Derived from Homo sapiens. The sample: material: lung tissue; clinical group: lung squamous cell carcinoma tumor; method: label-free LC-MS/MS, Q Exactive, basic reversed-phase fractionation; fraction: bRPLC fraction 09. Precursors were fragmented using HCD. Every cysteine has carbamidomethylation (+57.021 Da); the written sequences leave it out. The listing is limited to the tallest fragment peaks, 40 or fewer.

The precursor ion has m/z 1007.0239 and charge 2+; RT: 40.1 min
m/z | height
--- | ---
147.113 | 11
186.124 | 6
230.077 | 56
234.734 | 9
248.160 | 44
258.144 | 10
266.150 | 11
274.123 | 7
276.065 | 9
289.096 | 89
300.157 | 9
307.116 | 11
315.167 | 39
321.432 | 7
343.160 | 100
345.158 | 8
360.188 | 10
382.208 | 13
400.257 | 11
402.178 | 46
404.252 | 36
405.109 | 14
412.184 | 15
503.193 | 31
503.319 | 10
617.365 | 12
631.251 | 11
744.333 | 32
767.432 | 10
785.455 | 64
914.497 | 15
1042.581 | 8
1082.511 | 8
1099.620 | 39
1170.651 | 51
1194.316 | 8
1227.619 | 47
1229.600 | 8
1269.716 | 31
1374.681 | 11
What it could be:
1) (+43.01)-DAICQLVAGKEPANVGVTK: 0.99
PTMs: carbamylation on the N-terminus
Formula: C85H145N25O29S
Monoisotopic mass: 2012.0361 Da
Precursor mass error: -1.4 ppm
Protein: Tubulin polymerization-promoting protein family member 3 (TPPP3, Q9BW30)
Protein positions: 97-115
Measured neutral mass: 2012.033 Da
Peak identities:
y1: 147.113
y2: 248.160
y4: 404.252
y5: 503.319
y6: 617.365
y8: 785.455
y9: 914.497
y10: 1042.581
y11: 1099.620
y12: 1170.651
y13: 1269.716
b2: 230.077
b3: 343.160
b4: 503.193
b5: 631.251
b6: 744.333
y8-H2O: 767.432
a3: 315.167
int. GK: 186.124
int. KE: 258.144
int. IC: 274.123
int. CQ: 289.096
int. AIC: 345.158
int. PANV: 382.208
int. ICQ: 402.178
int. EPAN: 412.184